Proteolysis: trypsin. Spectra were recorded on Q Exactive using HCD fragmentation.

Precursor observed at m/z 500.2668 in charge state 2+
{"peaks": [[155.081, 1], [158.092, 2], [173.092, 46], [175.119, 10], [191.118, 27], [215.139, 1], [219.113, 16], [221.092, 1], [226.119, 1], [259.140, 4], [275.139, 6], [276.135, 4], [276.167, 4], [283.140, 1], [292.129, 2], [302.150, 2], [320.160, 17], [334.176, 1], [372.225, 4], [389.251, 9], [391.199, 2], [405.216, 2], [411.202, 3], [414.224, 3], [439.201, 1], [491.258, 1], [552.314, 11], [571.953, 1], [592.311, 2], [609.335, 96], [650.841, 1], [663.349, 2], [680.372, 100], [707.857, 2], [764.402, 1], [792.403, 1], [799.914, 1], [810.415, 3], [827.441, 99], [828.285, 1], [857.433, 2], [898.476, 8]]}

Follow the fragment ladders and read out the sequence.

The precursor at m/z 500.2668, charge 2+, has a neutral mass of 998.519 Da.

The y ions, taken from the C-terminus, build up from water plus a proton (19.018):
y1 175.119: +156.101 = R
y2 276.167: +101.048 = T
y3 389.251: +113.084 = L/I
y4 552.314: +163.063 = Y
y5 609.335: +57.021 = G
y6 680.372: +71.037 = A
y7 827.441: +147.069 = F
y8 898.476: +71.035 = A
End of the y ladder to MH+: 101.05 = T

Reading from the N-terminal end, the b series starts at a proton (1.007):
b2 173.092: +172.085 = a mass that would fit A + T
b3 320.160: +147.068 = F
b4 391.199: +71.039 = A

The spectrum matches TAFAGYLTR, whose calculated mass is 998.519 Da. Note that the steps do not separate L from I.

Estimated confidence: very high, 99%
Peaks accounted for: 175.119: y1; 276.167: y2; 389.251: y3; 552.314: y4; 609.335: y5; 680.372: y6; 827.441: y7; 414.224: y7^2; 898.476: y8; 173.092: b2; 320.160: b3; 391.199: b4; 158.092: y1-17; 259.140: y2-17; 372.225: y3-17; 592.311: y5-17; 663.349: y6-17; 810.415: y7-17; 405.216: y7-18^2; 155.081: b2-18; 302.150: b3-18; 491.258: precursor-18^2; 191.118: int. AF-28; 215.139: int. LT; 219.113: int. AF; 221.092: int. GY; 276.135: int. FAG; 292.129: int. AGY; 334.176: int. GYL; 439.201: int. FAGY